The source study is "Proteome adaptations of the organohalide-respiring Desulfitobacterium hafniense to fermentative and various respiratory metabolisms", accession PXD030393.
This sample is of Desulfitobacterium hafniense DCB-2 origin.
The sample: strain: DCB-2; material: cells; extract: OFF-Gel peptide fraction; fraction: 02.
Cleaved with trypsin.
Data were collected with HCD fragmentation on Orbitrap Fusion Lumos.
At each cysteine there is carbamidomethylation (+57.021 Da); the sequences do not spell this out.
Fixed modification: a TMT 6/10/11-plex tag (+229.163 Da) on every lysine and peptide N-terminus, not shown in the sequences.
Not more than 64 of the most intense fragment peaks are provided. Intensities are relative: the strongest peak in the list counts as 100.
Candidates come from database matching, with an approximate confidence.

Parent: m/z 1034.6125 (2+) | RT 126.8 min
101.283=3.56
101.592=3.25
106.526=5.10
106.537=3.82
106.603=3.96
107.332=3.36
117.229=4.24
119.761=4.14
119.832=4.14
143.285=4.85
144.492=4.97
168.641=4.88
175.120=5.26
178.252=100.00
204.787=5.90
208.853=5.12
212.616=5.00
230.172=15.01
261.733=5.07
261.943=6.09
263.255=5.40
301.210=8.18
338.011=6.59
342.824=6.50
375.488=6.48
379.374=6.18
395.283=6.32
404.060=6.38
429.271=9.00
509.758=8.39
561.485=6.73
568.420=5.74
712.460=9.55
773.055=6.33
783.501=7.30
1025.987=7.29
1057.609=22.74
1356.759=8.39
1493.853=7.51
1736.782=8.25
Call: AQGLLALDSILEIAQQR
Confidence: fairly high
Competing matches: none
Modifications: only the fixed ones | Monoisotopic mass: 2067.1891 Da | Protein's organism: Desulfitobacterium hafniense | Order taken from the database: G3-L5, L7-D8, S9-Q16
Explained peaks:
101.283=3.56 <unassigned>
101.592=3.25 <unassigned>
106.526=5.10 <unassigned>
106.537=3.82 <unassigned>
106.603=3.96 <unassigned>
107.332=3.36 <unassigned>
117.229=4.24 <unassigned>
119.761=4.14 <unassigned>
119.832=4.14 <unassigned>
143.285=4.85 <unassigned>
144.492=4.97 <unassigned>
168.641=4.88 <unassigned>
175.120=5.26 <y1>
178.252=100.00 <unassigned>
204.787=5.90 <unassigned>
208.853=5.12 <unassigned>
212.616=5.00 <unassigned>
230.172=15.01 <whole tag>
261.733=5.07 <unassigned>
261.943=6.09 <unassigned>
263.255=5.40 <unassigned>
301.210=8.18 <b1>
338.011=6.59 <unassigned>
342.824=6.50 <unassigned>
375.488=6.48 <unassigned>
379.374=6.18 <unassigned>
395.283=6.32 <unassigned>
404.060=6.38 <unassigned>
429.271=9.00 <b2>
509.758=8.39 <unassigned>
561.485=6.73 <unassigned>
568.420=5.74 <unassigned>
712.460=9.55 <b5>
773.055=6.33 <unassigned>
783.501=7.30 <b6>
1025.987=7.29 <unassigned>
1057.609=22.74 <y9>
1356.759=8.39 <y12>
1493.853=7.51 <unassigned>
1736.782=8.25 <unassigned>